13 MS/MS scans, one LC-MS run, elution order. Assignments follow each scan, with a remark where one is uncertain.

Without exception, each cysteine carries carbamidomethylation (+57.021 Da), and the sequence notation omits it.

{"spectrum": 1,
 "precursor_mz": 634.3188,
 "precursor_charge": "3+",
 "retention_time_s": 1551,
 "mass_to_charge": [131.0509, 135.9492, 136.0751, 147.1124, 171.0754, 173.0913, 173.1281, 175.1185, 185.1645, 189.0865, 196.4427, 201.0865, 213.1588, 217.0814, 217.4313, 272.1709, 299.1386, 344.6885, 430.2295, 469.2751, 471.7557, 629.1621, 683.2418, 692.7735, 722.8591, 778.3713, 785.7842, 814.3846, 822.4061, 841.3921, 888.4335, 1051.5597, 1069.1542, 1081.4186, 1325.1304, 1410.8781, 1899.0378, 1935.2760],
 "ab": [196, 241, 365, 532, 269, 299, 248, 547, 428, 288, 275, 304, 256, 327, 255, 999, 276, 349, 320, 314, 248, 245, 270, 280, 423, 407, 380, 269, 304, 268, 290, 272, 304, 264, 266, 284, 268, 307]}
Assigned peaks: none
Top hit: unidentified

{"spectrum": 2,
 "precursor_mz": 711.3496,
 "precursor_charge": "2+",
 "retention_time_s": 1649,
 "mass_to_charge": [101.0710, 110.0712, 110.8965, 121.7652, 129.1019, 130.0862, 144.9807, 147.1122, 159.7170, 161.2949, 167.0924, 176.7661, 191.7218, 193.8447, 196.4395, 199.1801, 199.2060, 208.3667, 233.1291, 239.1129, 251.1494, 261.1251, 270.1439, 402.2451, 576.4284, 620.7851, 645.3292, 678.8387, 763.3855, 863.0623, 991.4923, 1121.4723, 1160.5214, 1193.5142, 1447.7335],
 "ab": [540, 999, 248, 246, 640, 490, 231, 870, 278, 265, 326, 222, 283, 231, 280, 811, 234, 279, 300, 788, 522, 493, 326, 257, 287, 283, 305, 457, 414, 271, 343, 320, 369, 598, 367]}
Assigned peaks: none
Top hit: not identified

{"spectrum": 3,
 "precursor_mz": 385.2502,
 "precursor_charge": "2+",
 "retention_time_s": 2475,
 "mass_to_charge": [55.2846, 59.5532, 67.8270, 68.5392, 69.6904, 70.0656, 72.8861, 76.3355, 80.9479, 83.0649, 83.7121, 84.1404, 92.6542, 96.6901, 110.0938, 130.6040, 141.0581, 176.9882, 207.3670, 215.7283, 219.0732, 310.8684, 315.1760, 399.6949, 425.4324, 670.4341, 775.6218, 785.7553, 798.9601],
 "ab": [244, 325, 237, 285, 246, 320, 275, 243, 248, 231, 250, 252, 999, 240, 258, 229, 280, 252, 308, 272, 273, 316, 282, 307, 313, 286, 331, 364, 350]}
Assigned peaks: none
Top hit: unknown

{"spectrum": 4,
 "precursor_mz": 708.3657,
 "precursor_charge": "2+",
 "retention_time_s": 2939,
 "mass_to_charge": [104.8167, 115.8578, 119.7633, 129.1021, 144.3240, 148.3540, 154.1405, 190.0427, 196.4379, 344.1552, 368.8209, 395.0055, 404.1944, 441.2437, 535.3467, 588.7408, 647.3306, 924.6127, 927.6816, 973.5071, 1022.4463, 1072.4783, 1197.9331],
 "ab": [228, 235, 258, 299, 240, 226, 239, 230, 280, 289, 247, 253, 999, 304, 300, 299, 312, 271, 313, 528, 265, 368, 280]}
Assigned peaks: none
Top hit: not identified

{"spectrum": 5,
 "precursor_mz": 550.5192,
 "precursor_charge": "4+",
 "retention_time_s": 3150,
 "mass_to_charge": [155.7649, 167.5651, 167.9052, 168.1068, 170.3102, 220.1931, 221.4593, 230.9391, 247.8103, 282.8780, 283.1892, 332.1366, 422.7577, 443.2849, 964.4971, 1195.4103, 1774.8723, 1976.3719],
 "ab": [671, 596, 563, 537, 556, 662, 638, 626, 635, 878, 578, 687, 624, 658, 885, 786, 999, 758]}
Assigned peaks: none
Top hit: no peptide assigned

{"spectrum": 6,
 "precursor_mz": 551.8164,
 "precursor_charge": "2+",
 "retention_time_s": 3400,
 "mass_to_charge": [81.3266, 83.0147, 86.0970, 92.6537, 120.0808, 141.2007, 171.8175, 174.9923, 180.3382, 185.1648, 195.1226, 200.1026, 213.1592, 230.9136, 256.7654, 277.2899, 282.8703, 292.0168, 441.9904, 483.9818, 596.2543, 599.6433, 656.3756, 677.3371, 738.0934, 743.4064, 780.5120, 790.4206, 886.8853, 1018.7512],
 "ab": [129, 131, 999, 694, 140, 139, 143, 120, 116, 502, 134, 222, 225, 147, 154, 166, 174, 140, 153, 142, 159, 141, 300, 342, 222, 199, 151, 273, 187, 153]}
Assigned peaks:
656.3756 y7
743.4064 y8
213.1592 b2
185.1648 a2
86.0970 immonium L/I
120.0808 immonium F
Top hit: IVFSPGQGGLK
Est. probability: 75%

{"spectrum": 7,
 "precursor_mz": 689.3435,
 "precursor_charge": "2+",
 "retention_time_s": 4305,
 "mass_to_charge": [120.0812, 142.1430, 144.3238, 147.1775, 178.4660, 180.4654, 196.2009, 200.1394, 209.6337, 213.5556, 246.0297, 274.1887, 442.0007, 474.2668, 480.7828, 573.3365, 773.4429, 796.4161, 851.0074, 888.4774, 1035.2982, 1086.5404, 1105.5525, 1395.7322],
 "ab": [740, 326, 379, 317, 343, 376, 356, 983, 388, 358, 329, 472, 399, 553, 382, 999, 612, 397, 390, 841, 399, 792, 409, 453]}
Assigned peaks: none
Top hit: unassigned

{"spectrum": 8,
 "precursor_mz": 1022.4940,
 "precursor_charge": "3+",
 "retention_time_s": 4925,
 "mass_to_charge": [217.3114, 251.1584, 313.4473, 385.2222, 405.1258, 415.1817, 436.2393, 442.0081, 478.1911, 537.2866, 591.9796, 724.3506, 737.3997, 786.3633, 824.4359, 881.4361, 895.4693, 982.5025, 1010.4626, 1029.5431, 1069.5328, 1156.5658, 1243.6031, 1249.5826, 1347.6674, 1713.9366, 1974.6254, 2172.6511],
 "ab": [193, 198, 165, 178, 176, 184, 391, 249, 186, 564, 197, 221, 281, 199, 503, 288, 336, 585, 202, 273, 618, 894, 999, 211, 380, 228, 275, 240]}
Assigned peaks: none
Top hit: not identified

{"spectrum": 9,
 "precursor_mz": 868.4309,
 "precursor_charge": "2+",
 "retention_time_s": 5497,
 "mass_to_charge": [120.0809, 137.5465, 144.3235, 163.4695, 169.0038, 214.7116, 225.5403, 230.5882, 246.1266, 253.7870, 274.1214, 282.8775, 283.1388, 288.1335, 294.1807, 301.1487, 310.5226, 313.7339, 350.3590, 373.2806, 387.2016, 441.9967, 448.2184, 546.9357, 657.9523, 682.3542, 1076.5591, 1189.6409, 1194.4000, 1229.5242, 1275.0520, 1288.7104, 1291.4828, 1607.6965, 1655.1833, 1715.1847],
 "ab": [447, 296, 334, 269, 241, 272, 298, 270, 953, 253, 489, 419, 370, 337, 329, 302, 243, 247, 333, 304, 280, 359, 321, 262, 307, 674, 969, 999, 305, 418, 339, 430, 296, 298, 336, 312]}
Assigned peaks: none
Top hit: no confident match

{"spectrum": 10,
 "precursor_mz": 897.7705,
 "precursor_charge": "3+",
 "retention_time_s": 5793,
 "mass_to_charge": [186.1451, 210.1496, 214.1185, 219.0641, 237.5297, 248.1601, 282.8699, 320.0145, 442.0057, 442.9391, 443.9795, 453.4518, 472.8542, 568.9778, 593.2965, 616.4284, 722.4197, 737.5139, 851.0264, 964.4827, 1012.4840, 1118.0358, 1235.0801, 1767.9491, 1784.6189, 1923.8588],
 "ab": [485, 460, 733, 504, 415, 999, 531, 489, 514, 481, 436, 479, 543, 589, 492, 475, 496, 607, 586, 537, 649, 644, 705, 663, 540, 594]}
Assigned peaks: none
Top hit: not identified

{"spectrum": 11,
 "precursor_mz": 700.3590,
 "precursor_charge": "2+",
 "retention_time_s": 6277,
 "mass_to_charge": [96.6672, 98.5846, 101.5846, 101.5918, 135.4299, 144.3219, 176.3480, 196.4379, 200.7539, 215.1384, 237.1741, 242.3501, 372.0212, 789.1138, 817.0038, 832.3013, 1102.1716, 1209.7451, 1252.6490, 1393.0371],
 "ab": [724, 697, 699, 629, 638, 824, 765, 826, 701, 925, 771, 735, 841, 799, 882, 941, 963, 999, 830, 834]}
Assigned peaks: none
Top hit: unassigned

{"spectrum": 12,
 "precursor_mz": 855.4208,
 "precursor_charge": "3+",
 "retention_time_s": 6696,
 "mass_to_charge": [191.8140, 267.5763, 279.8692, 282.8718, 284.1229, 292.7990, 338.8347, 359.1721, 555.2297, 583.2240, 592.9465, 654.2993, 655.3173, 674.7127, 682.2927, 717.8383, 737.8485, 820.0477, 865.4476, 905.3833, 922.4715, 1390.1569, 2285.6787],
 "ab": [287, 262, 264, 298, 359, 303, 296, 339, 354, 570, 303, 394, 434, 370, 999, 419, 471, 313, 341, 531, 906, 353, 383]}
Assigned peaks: none
Top hit: not identified

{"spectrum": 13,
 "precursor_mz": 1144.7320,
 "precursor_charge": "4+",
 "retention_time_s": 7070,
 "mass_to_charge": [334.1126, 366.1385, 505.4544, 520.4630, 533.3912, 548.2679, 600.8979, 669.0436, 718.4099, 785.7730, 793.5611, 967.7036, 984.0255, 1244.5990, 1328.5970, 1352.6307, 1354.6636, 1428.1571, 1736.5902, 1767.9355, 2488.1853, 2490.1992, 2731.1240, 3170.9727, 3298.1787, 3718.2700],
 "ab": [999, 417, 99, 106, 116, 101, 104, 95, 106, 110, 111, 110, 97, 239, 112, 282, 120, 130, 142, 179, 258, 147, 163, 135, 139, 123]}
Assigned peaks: none
Top hit: no reliable match

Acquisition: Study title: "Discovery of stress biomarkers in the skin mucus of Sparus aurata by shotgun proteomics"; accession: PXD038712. organism=Sparus aurata. The sample: material: skin mucus; treatment: hypoxia. The proteins had been digested by trypsin. Instrument for these spectra: Q Exactive.